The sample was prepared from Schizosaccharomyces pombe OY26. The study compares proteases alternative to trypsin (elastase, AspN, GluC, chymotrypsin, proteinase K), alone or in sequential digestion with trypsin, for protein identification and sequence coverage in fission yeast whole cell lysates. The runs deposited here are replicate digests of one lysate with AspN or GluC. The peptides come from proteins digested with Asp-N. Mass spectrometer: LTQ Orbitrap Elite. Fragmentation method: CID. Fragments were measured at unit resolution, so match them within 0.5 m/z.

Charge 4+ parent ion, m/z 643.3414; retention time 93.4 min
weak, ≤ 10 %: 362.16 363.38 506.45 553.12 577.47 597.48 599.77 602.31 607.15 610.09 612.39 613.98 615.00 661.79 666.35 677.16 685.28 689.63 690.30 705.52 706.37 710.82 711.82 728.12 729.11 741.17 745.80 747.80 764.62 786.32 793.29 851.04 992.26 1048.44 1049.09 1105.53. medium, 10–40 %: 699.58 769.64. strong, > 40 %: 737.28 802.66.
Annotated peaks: {"y3": 362.16, "b18++": 992.26, "b18+++": 661.79, "b19++": 1048.44, "b19+++": 699.58, "b20++": 1105.53, "b22+++": 802.66, "y14++ or b20+++": 737.28, "b13++ or b21+++": 769.64}
ID: DMMLKHNVKHVFGYPGGAILPVF (prob. 90%)
Theoretical neutral mass: 2569.3338 Da; Precursor mass error: +1.1 ppm; Matched intensity: 78%; Protein: Acetolactate synthase, mitochondrial (ilv1, P36620); Residues: 95-117; Taxon: Schizosaccharomyces pombe; Measured neutral mass: 2569.336 Da; Order not fixed by the main ion series: D1-A18, P21-V22